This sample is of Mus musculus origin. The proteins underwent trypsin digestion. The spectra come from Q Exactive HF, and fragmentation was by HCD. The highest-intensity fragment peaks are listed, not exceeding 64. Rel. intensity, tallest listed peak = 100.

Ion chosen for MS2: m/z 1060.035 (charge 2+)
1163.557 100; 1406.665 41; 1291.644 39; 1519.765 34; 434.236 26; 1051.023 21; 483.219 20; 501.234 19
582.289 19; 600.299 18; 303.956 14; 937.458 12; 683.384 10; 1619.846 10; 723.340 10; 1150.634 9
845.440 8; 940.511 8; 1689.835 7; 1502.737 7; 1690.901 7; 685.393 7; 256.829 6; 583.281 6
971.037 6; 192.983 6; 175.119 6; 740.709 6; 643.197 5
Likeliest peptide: EATQAVLDKPETLSSDASTR [90%]
Modifications: none
Elemental formula: C87H147N25O36
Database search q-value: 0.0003
Precursor neutral mass: 2118.055 Da
Order not fixed by the main ion series: E1-Q4, P10-E11, T12-D16, A17-T19
Peak annotations: 1163.56 is y11; 1406.67 is y13; 1291.64 is y12; 1519.77 is y14; 434.24 is y4; 1051.02 is precursor-H2O++; 483.22 is b5-H2O; 501.23 is b5; 582.29 is y11++; 600.30 is b6; 937.46 is y9; 845.44 is y16++; 1502.74 is y14-NH3; 583.28 is b6-NH3; 175.12 is y1